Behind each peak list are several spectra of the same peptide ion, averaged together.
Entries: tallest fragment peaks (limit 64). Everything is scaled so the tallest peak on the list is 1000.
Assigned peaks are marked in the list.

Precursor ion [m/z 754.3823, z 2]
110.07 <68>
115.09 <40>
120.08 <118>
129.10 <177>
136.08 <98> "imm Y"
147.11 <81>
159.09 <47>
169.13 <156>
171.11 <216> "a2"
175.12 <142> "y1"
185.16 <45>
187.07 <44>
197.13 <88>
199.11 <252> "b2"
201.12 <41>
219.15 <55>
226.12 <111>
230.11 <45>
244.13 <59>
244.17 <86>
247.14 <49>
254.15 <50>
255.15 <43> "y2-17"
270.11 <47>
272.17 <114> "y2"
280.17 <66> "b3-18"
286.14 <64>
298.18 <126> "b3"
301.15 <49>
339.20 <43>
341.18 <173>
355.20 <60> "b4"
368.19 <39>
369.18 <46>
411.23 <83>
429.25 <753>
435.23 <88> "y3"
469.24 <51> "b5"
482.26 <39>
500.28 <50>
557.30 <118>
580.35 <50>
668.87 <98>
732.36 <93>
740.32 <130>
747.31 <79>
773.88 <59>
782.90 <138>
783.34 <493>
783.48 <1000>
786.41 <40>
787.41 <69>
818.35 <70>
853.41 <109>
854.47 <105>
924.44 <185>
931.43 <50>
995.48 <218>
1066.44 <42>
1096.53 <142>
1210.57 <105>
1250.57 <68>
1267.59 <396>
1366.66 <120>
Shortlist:
1) TPVGNTAAIC(diox)IYPR - 99%
Calculated monoisotopic mass: 1506.7501 Da
Matched intensity: 16%
Cleavages seen: 7 of 13
Species: Escherichia coli

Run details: Sample from Escherichia coli. Note that fragmentation was by HCD.